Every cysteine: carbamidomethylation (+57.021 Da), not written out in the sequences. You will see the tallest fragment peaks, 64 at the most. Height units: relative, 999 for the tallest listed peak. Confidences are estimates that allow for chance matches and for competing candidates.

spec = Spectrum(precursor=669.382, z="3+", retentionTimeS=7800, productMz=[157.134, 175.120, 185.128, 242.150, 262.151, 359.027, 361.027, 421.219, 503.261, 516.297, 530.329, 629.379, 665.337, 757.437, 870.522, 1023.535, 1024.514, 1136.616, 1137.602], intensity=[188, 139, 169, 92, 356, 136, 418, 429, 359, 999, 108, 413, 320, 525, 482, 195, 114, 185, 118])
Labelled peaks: 175.120 = y1 +R; 516.297 = y4 +PMI; 629.379 = y5 +I; 757.437 = y6 +Q; 870.522 = y7 +L; 421.219 = b4; 665.337 = b6 +PF; 1023.535 = b10; 1136.616 = b11 +L; 503.261 = b10-18^2; 157.134 = int. AL-28; 185.128 = int. AL; 242.150 = int. LQ
Candidate peptides:
1. HSPVPFLSSALLQIPMIR [highly likely, 90%]
Mods: none; Explained intensity: 78%; Bonds covered: 8 of 17; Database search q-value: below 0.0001; Protein match: Aspartate/glutamate racemase family protein (Pden_4937, A1BBV3); Protein's organism: Paracoccus denitrificans; Order taken from the database: H1-V4, P5-F6, L7-A10, P15-I17

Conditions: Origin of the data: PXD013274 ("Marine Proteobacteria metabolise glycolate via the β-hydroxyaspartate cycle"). The biological material was derived from Paracoccus denitrificans PD1222. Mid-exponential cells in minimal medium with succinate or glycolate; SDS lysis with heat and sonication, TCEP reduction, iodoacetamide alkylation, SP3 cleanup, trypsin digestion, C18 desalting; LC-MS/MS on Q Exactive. Recorded for this sample: strain: PD1222; material: cells; time: mid-exponential phase; extract: SDS lysate, tryptic peptides (SP3). Protein digestion was performed with trypsin. The measurements were made on Q Exactive.